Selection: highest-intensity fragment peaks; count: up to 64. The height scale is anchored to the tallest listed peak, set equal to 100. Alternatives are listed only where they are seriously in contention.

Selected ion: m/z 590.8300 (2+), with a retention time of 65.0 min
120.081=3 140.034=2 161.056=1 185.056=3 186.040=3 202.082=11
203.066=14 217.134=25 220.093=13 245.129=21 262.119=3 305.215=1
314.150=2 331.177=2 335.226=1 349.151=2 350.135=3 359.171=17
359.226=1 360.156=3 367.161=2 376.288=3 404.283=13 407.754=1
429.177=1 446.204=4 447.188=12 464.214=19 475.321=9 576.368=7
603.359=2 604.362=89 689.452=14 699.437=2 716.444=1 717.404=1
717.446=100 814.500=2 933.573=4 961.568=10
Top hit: (tmtpro)-VAEIPFNS
Posterior probability: 0.99
Lower-ranked matches: -
Elemental formula: C48[13C]7H86N10[15N]2O16 | Theoretical neutral mass: 1179.6460 Da | Intensity explained: 94% | Bonds covered: 6 of 7 | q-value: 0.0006 | Neutral mass: 1179.645 Da
Peak labels: 717.446 (b4), 604.362 (b3), 217.134 (internal PF-CO), 245.129 (internal PF), 464.214 (y4), 359.171 (internal PFN), 689.452 (a4), 203.066 (y2-NH3), 220.093 (y2), 404.283 (b1), 447.188 (y4-NH3), 202.082 (y2-H2O), 961.568 (b6), 475.321 (b2), 576.368 (a3), 446.204 (y4-H2O), 933.573 (a6), 350.135 (y3-NH3), 376.288 (a1), 262.119 (internal FN), 120.081 (imm(F)), 367.161 (y3), 814.500 (b5), 699.437 (b4-H2O), 349.151 (y3-H2O), 305.215 (cleaved tag)

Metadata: Species sampled: Mus musculus. Proximity biotinylation with an Arl13b-TurboID knock-in mouse was used to map the proteome of primary cilia in brain and compare it with kidney cilia. Streptavidin-enriched biotinylated proteins from TurboID and control tissues were quantified by multiplexed TMTpro proteomics after high-pH fractionation. Sample conditions: extract: streptavidin-enriched biotinylated proteins; fraction: fraction 5. The peptides come from proteins digested with trypsin. Spectra were acquired by HCD fragmentation.